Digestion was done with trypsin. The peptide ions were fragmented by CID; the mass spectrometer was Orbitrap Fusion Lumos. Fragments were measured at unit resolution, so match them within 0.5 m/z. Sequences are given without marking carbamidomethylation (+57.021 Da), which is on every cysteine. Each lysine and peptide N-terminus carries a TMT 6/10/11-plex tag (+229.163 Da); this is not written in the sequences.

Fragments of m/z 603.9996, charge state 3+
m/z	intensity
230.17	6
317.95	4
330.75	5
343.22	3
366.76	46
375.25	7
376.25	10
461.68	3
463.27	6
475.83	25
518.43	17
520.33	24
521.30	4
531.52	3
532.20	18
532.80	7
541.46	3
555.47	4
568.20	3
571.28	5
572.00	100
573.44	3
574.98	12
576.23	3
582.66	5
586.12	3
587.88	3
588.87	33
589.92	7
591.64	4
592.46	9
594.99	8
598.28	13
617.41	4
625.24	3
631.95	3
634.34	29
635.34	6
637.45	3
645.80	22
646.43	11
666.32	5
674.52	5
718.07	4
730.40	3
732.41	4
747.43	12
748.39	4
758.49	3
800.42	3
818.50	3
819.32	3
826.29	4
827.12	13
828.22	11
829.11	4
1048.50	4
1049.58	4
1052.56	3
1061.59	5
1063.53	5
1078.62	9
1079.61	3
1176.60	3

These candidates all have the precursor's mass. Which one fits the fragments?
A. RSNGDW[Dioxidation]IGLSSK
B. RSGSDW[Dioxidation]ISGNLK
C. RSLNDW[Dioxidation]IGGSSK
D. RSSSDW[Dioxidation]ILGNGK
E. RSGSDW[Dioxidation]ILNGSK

The answer is E, RSGSDW[Dioxidation]ILNGSK. Matched b and y fragment ions: 4 for A, 12 for B, 7 for C, 5 for D and 18 for E.

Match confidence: high, 90%
Peak annotations: y1 +K at 376.25 | y2 +S at 463.27 | y3 +G at 520.33 | y4 +N at 634.34 | y5 +L at 747.43 | y7 +W[Dioxidation]I at 1078.62 | b5 at 732.41 | b5++ at 366.76 | b6++ +W[Dioxidation] at 475.83 | b7 +I at 1063.53 | b7++ at 532.20 | b8 +L at 1176.60 | b8++ at 588.87 | b9++ +N at 645.80 | b10++ +G at 674.52 | y5-NH3 at 730.40 | y7-NH3 at 1061.59 | precursor-H2O+++ at 598.28 | y3 iso1 at 521.30 | y4 iso1 at 635.34 | y5 iso1 at 748.39 | y7 iso1 at 1079.61